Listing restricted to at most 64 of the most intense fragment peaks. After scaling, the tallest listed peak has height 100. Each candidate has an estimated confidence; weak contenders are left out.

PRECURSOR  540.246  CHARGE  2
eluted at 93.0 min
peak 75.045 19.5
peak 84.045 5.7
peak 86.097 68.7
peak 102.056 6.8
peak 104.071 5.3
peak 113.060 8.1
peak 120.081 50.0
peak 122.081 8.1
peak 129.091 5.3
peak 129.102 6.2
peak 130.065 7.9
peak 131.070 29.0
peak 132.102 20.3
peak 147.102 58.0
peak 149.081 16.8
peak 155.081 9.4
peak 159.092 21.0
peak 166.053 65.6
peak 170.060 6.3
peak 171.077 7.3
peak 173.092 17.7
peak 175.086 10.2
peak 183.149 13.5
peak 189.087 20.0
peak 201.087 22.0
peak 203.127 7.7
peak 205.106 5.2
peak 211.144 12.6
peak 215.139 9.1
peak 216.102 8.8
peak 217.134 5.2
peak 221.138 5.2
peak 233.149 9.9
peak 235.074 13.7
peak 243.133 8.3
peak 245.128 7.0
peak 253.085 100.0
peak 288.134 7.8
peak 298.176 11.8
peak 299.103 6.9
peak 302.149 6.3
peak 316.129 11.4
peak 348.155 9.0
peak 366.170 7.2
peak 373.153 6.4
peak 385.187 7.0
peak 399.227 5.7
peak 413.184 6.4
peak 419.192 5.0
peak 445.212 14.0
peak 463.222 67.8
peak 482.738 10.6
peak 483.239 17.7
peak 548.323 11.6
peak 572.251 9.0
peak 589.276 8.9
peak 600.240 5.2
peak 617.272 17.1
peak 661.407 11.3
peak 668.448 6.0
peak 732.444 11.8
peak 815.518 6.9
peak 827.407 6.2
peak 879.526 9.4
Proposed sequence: WEGPFPLSM[Oxidation]
Estimated probability: 0.99
Runners-up: n/a
Modified residues: oxidation on M9
Molecular formula: C51H70N10O14S
Theoretical neutral mass: 1078.4794 Da
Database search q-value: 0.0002
Observed mass: 1078.477 Da
Residues the ladder does not order: W1-E2, P4-F5
Interpreted peaks:
166.053 → y1
253.085 → y2
366.170 → y3
463.222 → y4
316.129 → b2
373.153 → b3
617.272 → b5
827.407 → b7
189.087 → y2-CH4SO
235.074 → y2-H2O
348.155 → y3-H2O
399.227 → y4-CH4SO
445.212 → y4-H2O
288.134 → a2
589.276 → a5
155.081 → int GP
183.149 → int PL-CO
211.144 → int PL
217.134 → int PF-CO
245.128 → int PF
298.176 → int PLS
302.149 → int GPF
84.045 → imm(E-H2O)
86.097 → imm(L/I)
102.056 → imm(E)
120.081 → imm(F)
159.092 → imm(W)

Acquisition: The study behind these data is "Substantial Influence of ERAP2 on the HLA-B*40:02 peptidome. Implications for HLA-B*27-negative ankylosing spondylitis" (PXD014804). The sample originates from Homo sapiens. Experimental condition: strain: HMy2.C1R transfected with HLA-B*40:02; material: B lymphoblastoid cells; extract: HLA class I-bound peptides (W6/32 immunoaffinity, acid elution). No protease digestion was performed before the peptides were measured. How were the spectra acquired? On Q Exactive, using HCD.